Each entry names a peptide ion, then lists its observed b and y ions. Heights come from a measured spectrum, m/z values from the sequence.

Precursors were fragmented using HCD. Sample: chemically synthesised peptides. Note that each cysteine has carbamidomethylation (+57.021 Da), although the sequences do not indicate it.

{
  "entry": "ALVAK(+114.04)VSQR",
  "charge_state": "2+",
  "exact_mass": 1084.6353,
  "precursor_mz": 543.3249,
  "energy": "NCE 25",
  "mzs": [175.12, 185.13, 284.20, 303.18, 355.23, 366.21, 390.21, 401.73, 451.26, 489.28, 507.81, 597.37, 696.44, 731.42, 802.45, 901.52],
  "intensities": [13, 51, 29, 9, 16, 8, 36, 30, 100, 52, 14, 19, 12, 43, 100, 75],
  "ion": ["y1", "b2", "b3", "y2", "b4", "y5++", "y3", "y6++", "y7++", "y4", "y8++", "b5", "b6", "y5", "y6", "y7"]
}

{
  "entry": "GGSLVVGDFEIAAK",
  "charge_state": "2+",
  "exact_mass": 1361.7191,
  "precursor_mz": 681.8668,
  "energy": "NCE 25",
  "mzs": [147.11, 202.08, 218.15, 289.19, 315.17, 402.27, 414.23, 513.30, 524.79, 531.31, 570.32, 581.33, 678.38, 793.41, 850.43, 949.50, 1048.57, 1074.55, 1161.65],
  "intensities": [2, 6, 3, 6, 23, 3, 35, 14, 2, 2, 2, 2, 5, 8, 81, 100, 36, 1, 1],
  "ion": ["y1", "b3", "y2", "y3", "b4", "y4", "b5", "b6", "y10++", "y5", "b7", "y11++", "y6", "y7", "y8", "y9", "y10", "b11", "y11"]
}

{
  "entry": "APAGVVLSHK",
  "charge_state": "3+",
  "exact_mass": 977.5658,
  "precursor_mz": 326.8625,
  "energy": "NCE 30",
  "mzs": [147.11, 169.10, 186.11, 240.13, 242.65, 284.17, 292.18, 297.16, 370.23, 371.20, 396.22, 405.75, 454.27, 484.29, 495.29, 583.36, 682.42, 739.45, 810.48],
  "intensities": [12, 43, 4, 5, 8, 61, 7, 28, 9, 100, 25, 6, 4, 85, 4, 42, 5, 22, 14],
  "ion": ["y1", "b2", "y3++", "b3", "y4++", "y2", "y5++", "b4", "y7++", "y3", "b5", "y8++", "y9++", "y4", "b6", "y5", "y6", "y7", "y8"]
}

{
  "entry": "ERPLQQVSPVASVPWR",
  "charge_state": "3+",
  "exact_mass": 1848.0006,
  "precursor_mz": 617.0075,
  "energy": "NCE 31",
  "mzs": [175.12, 229.63, 286.15, 312.68, 361.20, 376.71, 426.24, 456.26, 458.25, 469.76, 496.29, 499.77, 518.28, 557.32, 624.35, 644.35, 715.39, 752.40, 814.46, 851.47, 911.51, 938.51, 998.54, 1097.61],
  "intensities": [4, 2, 10, 10, 2, 21, 8, 20, 36, 21, 8, 3, 10, 8, 28, 35, 74, 45, 21, 24, 100, 38, 40, 4],
  "ion": ["y1", "y3++", "b2", "b5++", "y2", "b6++", "b7++", "y8++", "y3", "b8++", "b4", "y9++", "b9++", "y4", "b5", "y5", "y6", "b6", "y7", "b7", "y8", "b8", "y9", "y10"]
}

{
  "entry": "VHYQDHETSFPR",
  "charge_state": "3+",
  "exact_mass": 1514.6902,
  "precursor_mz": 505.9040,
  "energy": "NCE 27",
  "mzs": [175.12, 237.13, 272.17, 390.67, 400.20, 419.24, 437.21, 455.20, 494.73, 505.72, 558.76, 607.32, 622.77, 640.29, 643.28, 708.82, 736.36, 780.34, 873.42, 988.45],
  "intensities": [1, 38, 4, 12, 4, 2, 8, 14, 6, 5, 5, 26, 4, 100, 5, 11, 13, 2, 2, 4],
  "ion": ["y1", "b2", "y2", "b6++", "b3", "y3", "y7++", "b7++", "y8++", "b8++", "y9++", "y5", "b10++", "y10++", "b5", "y11++", "y6", "b6", "y7", "y8"]
}

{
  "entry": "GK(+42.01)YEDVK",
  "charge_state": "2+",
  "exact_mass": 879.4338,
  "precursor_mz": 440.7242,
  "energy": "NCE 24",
  "mzs": [147.11, 228.13, 246.18, 361.21, 391.20, 412.21, 490.25, 520.24, 635.27, 653.31],
  "intensities": [11, 64, 39, 8, 8, 11, 13, 2, 5, 100],
  "ion": ["y1", "b2", "y2", "y3", "b3", "y6++", "y4", "b4", "b5", "y5"]
}

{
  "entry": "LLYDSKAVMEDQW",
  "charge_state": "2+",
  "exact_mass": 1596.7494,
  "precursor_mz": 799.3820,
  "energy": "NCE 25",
  "mzs": [205.10, 227.18, 333.16, 390.24, 396.22, 448.18, 505.27, 577.23, 592.30, 633.31, 686.30, 708.27, 720.39, 791.43, 890.50, 1006.47, 1021.54, 1093.50, 1150.58, 1208.53, 1265.61, 1371.59, 1393.67],
  "intensities": [65, 100, 20, 10, 30, 15, 15, 15, 15, 15, 10, 30, 15, 35, 65, 10, 35, 15, 35, 30, 35, 45, 30],
  "ion": ["y1", "b2", "y2", "b3", "b7++", "y3", "b4", "y4", "b5", "b11++", "y11++", "y5", "b6", "b7", "b8", "y8", "b9", "y9", "b10", "y10", "b11", "y11", "b12"]
}